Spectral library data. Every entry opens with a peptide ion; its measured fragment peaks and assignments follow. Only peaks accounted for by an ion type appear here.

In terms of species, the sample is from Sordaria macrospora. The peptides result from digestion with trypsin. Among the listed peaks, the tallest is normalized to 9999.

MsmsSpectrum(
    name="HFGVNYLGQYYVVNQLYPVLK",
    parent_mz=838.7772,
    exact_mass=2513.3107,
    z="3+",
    peak_mz=[186.087,197.128,214.119,235.145,242.185,243.109,260.197,261.124,263.141,285.133,299.140,310.212,327.132,342.178,349.152,356.193,359.266,359.670,360.192,426.202,441.229,444.723,455.261,456.317,473.276,508.751,555.266,619.383,701.312,718.330,732.466,814.395,831.413,843.487,860.527,888.444,957.530,974.570,1016.494,1056.602,1073.634,1161.550,1162.537,1172.696,1179.563,1335.770,1342.627,1441.696,1782.843],
    relInt=[941,1360,351,446,209,1116,1841,155,522,693,466,942,392,803,274,898,180,410,425,192,273,397,339,9999,377,151,1442,4182,208,3523,2125,323,3593,502,951,613,205,3977,6406,758,3906,175,208,1323,8930,1268,4357,1477,566],
    ion=["internal GQ","internal PV","internal VN","internal YV-28","y2-18","internal NQ","y2","internal YP","internal YV","b2","internal YY-28","internal PVL","internal YY","internal VNQ","internal GQY","internal NQL","y3","b6^2+","internal YPV","internal YYV","b4","b8^2+","internal VNQL","y4","internal LYPV","b9^2+","b5","y5","b6-17","b6","y6","b7-17","b7","y7-17","y7","b8","y8-17","y8","b9","y9-17","y9","b10-18","b10-17","y10","b10","y11","b11","b12","b15"]
)
Conf.: high, 99%